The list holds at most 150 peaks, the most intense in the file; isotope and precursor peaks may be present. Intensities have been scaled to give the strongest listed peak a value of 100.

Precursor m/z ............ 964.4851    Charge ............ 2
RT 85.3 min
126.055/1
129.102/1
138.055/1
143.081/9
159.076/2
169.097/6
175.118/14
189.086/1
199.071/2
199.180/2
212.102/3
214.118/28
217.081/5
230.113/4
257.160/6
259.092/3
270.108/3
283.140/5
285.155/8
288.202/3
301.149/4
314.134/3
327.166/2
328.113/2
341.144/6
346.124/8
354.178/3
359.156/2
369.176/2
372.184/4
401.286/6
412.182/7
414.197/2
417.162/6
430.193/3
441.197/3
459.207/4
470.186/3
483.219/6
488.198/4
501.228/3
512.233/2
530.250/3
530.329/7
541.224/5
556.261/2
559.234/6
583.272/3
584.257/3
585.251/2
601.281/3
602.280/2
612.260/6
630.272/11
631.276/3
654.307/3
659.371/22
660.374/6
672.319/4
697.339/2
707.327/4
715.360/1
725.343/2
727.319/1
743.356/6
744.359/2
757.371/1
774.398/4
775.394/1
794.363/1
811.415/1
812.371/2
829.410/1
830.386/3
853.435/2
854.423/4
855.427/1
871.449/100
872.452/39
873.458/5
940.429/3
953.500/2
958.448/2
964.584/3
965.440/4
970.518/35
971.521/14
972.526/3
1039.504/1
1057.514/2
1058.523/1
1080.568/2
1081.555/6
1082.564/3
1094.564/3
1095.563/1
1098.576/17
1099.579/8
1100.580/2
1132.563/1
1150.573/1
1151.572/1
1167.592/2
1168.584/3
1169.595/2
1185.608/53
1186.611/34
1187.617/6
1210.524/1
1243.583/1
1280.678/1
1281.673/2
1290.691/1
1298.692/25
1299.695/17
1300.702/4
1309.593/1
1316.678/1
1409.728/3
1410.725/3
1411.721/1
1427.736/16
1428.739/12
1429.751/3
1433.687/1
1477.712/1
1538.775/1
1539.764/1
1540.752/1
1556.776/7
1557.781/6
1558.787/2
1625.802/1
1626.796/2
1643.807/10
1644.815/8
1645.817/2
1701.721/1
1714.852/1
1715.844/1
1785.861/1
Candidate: AAAASEELSQVPDEELLR (very strong)
PTMs: none | Theoretical neutral mass: 1926.9535 Da | Precursor mass error: +1.1 ppm | Intensity explained: 86% | Cleavages seen: 16 of 17 | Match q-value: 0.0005 | Precursor neutral mass: 1926.956 Da | Termini: one end was not made by the enzyme
Ions assigned: 143.081 (b2) | 159.076 (internal AS) | 175.118 (y1) | 189.086 (internal SE-CO) | 199.071 (internal SE-H2O) | 212.102 (internal AAS-H2O) | 214.118 (b3) | 217.081 (internal SE) | 230.113 (internal AAS) | 257.160 (a4) | 259.092 (internal EE) | 285.155 (b4) | 288.202 (y2) | 301.149 (internal AAAS) | 328.113 (internal SEE-H2O) | 346.124 (internal SEE) | 354.178 (b5-H2O) | 359.156 (internal AASE) | 372.184 (b5) | 401.286 (y3) | 417.162 (internal ASEE) | 441.197 (internal VPDE) | 459.207 (internal SEEL) | 483.219 (b6-H2O) | 501.228 (b6) | 530.329 (y4) | 584.257 (internal PDEEL) | 602.280 (a7) | 612.260 (b7-H2O) | 630.272 (b7) | 631.276 (b7 isotope) | 659.371 (y5) | 660.374 (y5 isotope) | 697.339 (internal PDEELL) | 715.360 (a8) | 725.343 (b8-H2O) | 743.356 (b8) | 744.359 (b8 isotope) | 757.371 (y6-NH3) | 774.398 (y6) | 812.371 (b9-H2O) | 830.386 (b9) | 853.435 (y7-H2O) | 854.423 (y7-NH3) | 855.427 (y7-NH3 isotope) | 871.449 (y7) | 872.452 (y7 isotope) | 873.458 (y7 2nd isotope) | 940.429 (b10-H2O) | 953.500 (y8-NH3) | 958.448 (b10) | 970.518 (y8) | 971.521 (y8 isotope) | 972.526 (y8 2nd isotope) | 1039.504 (b11-H2O) | 1057.514 (b11) | 1058.523 (b11 isotope) | 1080.568 (y9-H2O) | 1081.555 (y9-NH3) | 1082.564 (y9-NH3 isotope) | 1098.576 (y9) | 1099.579 (y9 isotope) | 1100.580 (y9 2nd isotope) | 1167.592 (y10-H2O) | 1168.584 (y10-NH3) | 1169.595 (y10-NH3 isotope) | 1185.608 (y10) | 1186.611 (y10 isotope) | 1187.617 (y10 2nd isotope) | 1280.678 (y11-H2O) | 1281.673 (y11-NH3) | 1298.692 (y11) | 1299.695 (y11 isotope) | 1300.702 (y11 2nd isotope) | 1409.728 (y12-H2O) | 1410.725 (y12-H2O isotope) | 1411.721 (y12-H2O 2nd isotope) | 1427.736 (y12) | 1428.739 (y12 isotope) | 1429.751 (y12 2nd isotope) | 1538.775 (y13-H2O) | 1556.776 (y13) | 1557.781 (y13 isotope) | 1558.787 (y13 2nd isotope) | 1625.802 (y14-H2O) | 1626.796 (y14-NH3) | 1643.807 (y14) | 1644.815 (y14 isotope) | 1645.817 (y14 2nd isotope) | 1714.852 (y15) | 1715.844 (y15 isotope)

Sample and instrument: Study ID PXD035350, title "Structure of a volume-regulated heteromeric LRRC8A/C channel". Species in the dataset: Homo sapiens and Mus musculus. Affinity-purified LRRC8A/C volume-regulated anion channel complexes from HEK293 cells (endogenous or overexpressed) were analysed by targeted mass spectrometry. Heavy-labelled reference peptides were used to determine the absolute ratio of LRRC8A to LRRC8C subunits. Peptides were generated by digestion with trypsin. Recorded on Orbitrap Exploris 480.